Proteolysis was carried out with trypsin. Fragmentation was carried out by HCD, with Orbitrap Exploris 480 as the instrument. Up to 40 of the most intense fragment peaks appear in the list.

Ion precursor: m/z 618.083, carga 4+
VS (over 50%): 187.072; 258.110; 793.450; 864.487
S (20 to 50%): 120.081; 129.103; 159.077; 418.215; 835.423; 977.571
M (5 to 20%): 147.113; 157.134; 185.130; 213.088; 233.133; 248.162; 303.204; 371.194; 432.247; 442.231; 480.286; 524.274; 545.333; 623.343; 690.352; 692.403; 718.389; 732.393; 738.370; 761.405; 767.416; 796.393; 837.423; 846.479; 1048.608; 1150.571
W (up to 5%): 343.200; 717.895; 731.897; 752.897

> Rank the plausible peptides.
M[Oxidation]LTKAEFVAALKDSLPDVFETK (prob. 99%)

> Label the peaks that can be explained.
120.081 imm(F)
129.103 y1-H2O
147.113 y1
233.133 a2
248.162 y2
418.215 y7++
524.274 y4
623.343 y5
690.352 b6
717.895 b13++
731.897 y13++
732.393 y13++ isotope
738.370 y6
752.897 b14-NH3++
761.405 b14++
767.416 y14++
835.423 y7
837.423 b7
1150.571 y10

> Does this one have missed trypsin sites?
Missed after K4 and K12; count 2.